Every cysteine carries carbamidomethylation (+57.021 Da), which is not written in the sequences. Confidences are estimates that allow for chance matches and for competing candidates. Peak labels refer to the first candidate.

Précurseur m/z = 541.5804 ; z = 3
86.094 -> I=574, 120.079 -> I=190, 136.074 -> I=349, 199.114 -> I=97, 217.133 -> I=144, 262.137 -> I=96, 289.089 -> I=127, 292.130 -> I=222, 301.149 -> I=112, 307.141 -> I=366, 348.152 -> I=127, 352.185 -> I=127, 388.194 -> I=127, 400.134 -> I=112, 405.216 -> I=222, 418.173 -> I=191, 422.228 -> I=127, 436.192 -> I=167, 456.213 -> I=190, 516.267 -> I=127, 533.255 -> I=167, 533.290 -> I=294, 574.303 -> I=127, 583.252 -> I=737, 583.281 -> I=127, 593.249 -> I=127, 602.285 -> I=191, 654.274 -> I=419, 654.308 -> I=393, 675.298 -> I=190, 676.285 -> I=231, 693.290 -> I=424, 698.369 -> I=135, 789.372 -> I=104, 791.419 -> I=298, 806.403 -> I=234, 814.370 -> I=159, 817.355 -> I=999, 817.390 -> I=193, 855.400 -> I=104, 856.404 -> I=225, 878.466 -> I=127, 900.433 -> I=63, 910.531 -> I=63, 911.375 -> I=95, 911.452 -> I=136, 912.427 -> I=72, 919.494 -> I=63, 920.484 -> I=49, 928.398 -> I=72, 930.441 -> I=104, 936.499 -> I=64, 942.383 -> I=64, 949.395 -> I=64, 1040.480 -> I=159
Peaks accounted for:
  307.141 y2 +CK
  436.192 y3 +E
  583.252 y4 +F
  817.355 y6 +YA
  930.441 y7 +L
  292.130 b2 +QY
  405.216 b3 +I
  693.290 b5 +QC
  1040.480 b8 +LYA
  418.173 y3-H2O
  912.427 y7-H2O
  388.194 b3-NH3
  675.298 b5-H2O
  676.285 b5-NH3
  789.372 b6-NH3
  86.094 imm(L/I)
  120.079 imm(F)
  136.074 imm(Y)
Match: QYIQCLYAFECK
Assignment confidence: 99%
Molecular formula: C73H107N17O21S2
Monoisotopic mass: 1621.7269 Da
Error: -4.6 ppm
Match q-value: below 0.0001
Species: Homo sapiens
Neutral mass: 1621.719 Da

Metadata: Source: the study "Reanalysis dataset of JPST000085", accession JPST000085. organism=Homo sapiens. Recorded for this sample: strain: 585A1 induced pluripotent stem cell line; material: cells. Cleavage enzyme: trypsin. Acquisition was done on TripleTOF 5600.